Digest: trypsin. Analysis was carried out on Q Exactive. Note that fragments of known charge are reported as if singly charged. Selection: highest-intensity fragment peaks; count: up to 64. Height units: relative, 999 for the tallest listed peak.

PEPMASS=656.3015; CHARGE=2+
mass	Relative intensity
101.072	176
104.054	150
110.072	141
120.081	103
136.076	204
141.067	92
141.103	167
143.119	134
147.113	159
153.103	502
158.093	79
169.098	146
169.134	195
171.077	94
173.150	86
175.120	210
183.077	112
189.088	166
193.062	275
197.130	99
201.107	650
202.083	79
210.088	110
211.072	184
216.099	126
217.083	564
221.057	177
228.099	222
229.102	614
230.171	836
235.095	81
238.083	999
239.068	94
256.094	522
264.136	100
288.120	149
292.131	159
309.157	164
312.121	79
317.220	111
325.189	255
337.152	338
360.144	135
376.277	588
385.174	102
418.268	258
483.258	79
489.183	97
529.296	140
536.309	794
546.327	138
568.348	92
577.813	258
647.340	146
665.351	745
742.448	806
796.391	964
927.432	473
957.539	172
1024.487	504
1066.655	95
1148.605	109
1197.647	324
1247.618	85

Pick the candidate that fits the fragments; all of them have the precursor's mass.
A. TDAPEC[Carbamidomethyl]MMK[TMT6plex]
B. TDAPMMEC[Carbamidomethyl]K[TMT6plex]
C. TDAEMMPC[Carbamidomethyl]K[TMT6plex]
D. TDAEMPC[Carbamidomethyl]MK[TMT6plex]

TDAPMMEC[Carbamidomethyl]K[TMT6plex], candidate B.

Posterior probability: 99%
Labelled peaks: 796.391 is y4 | 230.171 is whole tag | 536.309 is y2 | 665.351 is y3 | 376.277 is y1 | 217.083 is b2 | 1024.487 is y6 | 927.432 is y5 | 189.088 is a2 | 104.054 is imm M | 288.120 is b3 | 647.340 is y3-H2O | 360.144 is int. PMM | 385.174 is b4 | 489.183 is int. PMME